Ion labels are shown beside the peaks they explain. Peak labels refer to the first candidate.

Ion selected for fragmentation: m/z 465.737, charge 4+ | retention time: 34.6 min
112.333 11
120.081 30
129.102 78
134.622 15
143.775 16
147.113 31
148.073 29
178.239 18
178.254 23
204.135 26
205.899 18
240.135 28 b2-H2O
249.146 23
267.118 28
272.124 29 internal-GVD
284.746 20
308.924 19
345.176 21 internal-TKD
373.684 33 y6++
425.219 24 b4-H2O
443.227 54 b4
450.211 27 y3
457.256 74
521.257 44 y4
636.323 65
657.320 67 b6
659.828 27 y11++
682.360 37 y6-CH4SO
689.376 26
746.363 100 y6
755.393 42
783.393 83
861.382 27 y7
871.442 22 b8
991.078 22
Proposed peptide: KEQGVDLTKDPQAM(ox)QR (firm, 99%)
Mods: oxidation on M14; Chemical formula: C76H130N24O28S; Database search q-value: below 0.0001; Protein: Heat shock protein hsp-6 (hsp-6, P11141); Residues: 271-286; Measured neutral mass: 1858.919 Da; Order taken from the database: K1-G4, L7-T8, P11-Q12, M14-R16

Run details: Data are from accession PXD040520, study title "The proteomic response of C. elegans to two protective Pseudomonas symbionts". This sample is of Caenorhabditis elegans origin. Sample conditions: material: whole body; genotype: wild type; treatment: Escherichia coli OP50 (control); time: 12 h post L4 (young adult); medium: peptone-free medium plates. The peptides result from digestion with trypsin. Recorded with HCD fragmentation (instrument: Orbitrap Fusion Lumos).